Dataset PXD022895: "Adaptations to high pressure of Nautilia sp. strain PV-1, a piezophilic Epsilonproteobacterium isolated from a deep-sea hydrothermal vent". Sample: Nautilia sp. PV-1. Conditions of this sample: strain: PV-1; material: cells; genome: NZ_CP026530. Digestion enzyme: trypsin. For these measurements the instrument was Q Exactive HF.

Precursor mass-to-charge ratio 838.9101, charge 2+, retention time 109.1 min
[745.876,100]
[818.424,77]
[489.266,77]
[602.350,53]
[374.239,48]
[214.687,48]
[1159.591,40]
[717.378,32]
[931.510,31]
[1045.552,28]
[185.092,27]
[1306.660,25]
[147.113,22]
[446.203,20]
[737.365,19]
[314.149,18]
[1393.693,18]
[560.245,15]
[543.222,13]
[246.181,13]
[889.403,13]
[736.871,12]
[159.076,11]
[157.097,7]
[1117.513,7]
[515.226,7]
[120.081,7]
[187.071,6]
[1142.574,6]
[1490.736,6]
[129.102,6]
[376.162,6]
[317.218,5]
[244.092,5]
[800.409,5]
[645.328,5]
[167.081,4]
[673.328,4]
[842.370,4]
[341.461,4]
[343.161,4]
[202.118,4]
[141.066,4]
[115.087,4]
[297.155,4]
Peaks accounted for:
y1 +K 147.113
y2 +V 246.181
y3 +A 317.218
y4 +G 374.239
y5 +N(deam) 489.266
y6 +I 602.350
y7 +D 717.378
y8 +T 818.424
y9 +L 931.510
y10 +N 1045.552
y11 +N 1159.591
y12 +F 1306.660
y13 +S 1393.693
y14 +P 1490.736
y14++ 745.876
b2 +GE 187.071
y1-H2O 129.102
y8-H2O 800.409
y11-NH3 1142.574
y12-NH3++ 645.328
y14-H2O++ 736.871
y14-NH3++ 737.365
b8-NH3 842.370
a2 159.076
PS-CO internal 157.097
PS-H2O internal 167.081
PS internal 185.092
N(deam)GA internal 244.092
N(deam)GAV internal 343.161
FNN internal 376.162
PSFN internal 446.203
PSFNN internal 560.245
PSFNNL internal 673.328
immonium F 120.081
Hits:
#1 GEPSFNNLTDIN(deam)GAVK | firm, 99%
Modified residues: deamidation on N12
Calculated monoisotopic mass: 1675.8053 Da
Matched intensity: 86%
From protein: Bifunctional purine biosynthesis protein PurH (purH, B9L973)
Location: 233-248
Neutral mass: 1675.806 Da